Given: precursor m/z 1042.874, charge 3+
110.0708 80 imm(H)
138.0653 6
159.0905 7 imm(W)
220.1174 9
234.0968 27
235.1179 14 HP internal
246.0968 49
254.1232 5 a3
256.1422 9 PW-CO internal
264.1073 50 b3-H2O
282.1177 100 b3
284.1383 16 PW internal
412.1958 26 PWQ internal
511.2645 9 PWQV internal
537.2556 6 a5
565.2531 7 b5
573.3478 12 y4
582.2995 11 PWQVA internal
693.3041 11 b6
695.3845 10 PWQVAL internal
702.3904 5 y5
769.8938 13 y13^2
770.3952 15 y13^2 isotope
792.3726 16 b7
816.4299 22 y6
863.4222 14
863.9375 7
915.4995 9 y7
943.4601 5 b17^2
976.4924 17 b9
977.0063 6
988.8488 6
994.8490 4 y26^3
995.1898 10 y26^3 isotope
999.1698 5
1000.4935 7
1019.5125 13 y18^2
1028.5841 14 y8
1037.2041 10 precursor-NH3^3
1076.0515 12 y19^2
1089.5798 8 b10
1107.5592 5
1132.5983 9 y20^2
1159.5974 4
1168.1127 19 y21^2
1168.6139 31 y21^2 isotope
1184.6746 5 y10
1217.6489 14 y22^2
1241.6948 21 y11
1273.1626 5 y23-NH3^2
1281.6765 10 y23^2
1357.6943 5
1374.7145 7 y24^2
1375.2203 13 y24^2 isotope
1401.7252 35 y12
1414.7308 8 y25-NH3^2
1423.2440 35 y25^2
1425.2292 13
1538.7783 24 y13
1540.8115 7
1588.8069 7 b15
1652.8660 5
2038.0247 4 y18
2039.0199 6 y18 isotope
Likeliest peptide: GSHPWQVALLSGNQLHC[+57.0215]GGVLVNERWVL, probability 99%
Matched intensity: 82% | Cleavages seen: 18 of 27 | Protein: Kallikrein-7 (KLK7, P49862) | Species: Homo sapiens | Precursor neutral mass: 3125.600 Da | Order not shown by the fragments: G1-S2, S11-L15, G19-V20, R25-L28

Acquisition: Source organism: Homo sapiens. Acquired with HCD fragmentation.